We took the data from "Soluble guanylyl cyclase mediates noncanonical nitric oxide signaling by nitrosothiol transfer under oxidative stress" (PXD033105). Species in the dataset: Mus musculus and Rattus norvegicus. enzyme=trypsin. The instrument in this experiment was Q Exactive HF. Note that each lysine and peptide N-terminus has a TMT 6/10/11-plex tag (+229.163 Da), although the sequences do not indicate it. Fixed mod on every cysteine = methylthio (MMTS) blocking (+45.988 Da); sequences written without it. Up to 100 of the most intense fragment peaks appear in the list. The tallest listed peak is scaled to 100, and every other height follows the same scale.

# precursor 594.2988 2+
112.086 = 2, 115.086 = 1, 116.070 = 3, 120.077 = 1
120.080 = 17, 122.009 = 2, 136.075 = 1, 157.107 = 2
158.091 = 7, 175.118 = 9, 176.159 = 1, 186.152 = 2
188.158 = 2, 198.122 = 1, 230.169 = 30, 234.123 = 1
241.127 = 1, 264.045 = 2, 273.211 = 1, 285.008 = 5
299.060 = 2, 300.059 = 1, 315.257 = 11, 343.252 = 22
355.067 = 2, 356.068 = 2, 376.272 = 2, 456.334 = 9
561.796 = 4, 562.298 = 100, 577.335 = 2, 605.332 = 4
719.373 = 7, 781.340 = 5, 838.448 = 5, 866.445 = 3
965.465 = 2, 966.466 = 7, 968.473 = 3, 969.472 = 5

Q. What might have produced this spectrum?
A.
* LLCNFM(+15.99)R | 99%

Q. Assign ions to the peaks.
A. precursor-CH4SO²⁺ 562.298, whole tag 230.169, b1 343.252, immonium F 120.080, a1 315.257, b2 456.334, y1 175.118, y1-NH3 158.091, b4 719.373, a5 838.448, y6-CH4SO 781.340, b3 605.332, b5 866.445, immonium R-NH3 112.086, y1-H2O 157.107, a3 577.335

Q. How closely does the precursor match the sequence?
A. Using the theoretical m/z of 594.3005, one obtains an error of -2.8 ppm.

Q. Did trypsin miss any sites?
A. It has none.